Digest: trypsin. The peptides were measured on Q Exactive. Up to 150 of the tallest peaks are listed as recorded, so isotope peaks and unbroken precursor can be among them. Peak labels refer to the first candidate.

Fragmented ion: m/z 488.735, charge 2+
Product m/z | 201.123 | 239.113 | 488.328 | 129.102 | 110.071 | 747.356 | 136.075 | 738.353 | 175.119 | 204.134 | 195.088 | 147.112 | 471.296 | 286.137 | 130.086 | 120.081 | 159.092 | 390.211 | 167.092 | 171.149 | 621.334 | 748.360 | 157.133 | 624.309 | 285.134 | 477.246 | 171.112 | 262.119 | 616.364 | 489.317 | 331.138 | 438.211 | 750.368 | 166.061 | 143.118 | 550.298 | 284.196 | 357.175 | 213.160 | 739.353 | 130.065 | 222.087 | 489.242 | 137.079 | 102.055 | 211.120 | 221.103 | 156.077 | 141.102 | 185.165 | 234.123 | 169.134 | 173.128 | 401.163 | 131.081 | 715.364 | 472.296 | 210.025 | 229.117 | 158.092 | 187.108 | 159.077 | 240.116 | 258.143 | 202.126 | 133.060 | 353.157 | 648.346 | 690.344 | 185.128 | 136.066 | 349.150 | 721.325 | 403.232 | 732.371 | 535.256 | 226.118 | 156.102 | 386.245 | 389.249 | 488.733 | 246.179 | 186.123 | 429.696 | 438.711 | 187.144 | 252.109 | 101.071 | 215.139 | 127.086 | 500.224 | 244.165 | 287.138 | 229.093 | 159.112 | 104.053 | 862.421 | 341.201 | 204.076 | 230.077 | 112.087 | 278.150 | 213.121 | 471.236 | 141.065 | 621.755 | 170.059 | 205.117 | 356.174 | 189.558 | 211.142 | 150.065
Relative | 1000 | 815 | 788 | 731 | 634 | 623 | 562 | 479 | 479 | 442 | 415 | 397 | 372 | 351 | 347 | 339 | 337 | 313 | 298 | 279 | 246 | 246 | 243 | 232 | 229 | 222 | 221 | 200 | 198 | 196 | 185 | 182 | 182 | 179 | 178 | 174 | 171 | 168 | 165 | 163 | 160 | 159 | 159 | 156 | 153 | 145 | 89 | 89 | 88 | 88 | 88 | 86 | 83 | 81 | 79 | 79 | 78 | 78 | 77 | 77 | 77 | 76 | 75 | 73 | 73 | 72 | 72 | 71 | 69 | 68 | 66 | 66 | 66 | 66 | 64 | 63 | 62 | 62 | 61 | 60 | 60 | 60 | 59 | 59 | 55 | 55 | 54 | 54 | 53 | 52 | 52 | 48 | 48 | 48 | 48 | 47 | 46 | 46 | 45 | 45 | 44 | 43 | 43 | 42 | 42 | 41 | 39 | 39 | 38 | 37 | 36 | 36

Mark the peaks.
110.071: imm. H
120.081: imm. F
129.102: y1-H2O
130.086: y1-NH3
147.112: y1
159.092: imm. W
186.123: y2-H2O
187.108: y2-NH3
204.134: y2
211.120: a2
221.103: b2-H2O
239.113: b2
240.116: b2 M+1
331.138: internal SWG
349.150: internal NFS
353.157: b3
390.211: y3
429.696: y7-NH3++
438.211: y7++
438.711: y7++ M+1
477.246: y4
488.733: parent++
500.224: b4
624.309: y5
721.325: y6-NH3
738.353: y6
739.353: y6 M+1

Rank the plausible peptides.
THNFSWGK
Match confidence: 0.99